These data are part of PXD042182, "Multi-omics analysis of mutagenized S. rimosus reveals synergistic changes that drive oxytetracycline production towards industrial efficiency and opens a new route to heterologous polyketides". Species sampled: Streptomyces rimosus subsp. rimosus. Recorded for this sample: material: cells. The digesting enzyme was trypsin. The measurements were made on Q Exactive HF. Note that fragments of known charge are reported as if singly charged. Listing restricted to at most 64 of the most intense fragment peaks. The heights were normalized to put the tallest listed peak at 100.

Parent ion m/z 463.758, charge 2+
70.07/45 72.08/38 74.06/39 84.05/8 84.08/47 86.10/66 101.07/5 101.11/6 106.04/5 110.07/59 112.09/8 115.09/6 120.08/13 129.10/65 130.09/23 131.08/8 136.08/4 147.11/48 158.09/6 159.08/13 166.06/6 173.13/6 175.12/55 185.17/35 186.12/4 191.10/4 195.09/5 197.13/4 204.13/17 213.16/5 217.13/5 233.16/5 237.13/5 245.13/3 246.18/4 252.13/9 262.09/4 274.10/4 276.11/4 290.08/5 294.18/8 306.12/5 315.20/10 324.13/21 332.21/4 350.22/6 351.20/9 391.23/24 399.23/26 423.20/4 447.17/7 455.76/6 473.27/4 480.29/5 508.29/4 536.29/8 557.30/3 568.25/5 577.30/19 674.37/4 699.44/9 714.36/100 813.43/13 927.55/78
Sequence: LVHGEPFK
ID confidence: very high
Modified residues: none; Molecular formula: C44H67N11O11; Theoretical neutral mass: 925.5022 Da; Matched intensity: 64%; Bonds covered: 6 of 7; Protein match: Acyl-CoA dehydrogenase (mmgC11, A0ABY3Z5Q7); Position in protein: 311-318; Organism: Streptomyces rimosus; Order taken from the database: G4-E5
Fragment matches: 714.36 (y6), 86.10 (imm L/I), 129.10 (y1-H2O), 110.07 (imm H), 147.11 (y1), 84.08 (imm K-NH3), 70.07 (imm P), 72.08 (imm V), 185.17 (a2), 391.23 (y3), 130.09 (y1-NH3), 324.13 (HGE internal), 577.30 (y5), 120.08 (imm F), 813.43 (y7), 294.18 (y2), 84.05 (imm E-H2O), 536.29 (b5), 350.22 (b3), 101.11 (imm K), 306.12 (HGE-H2O internal), 213.16 (b2), 237.13 (VH internal), 195.09 (HG internal), 217.13 (PF-CO internal), 332.21 (b3-H2O), 508.29 (a5), 423.20 (VHGE internal), 245.13 (PF internal)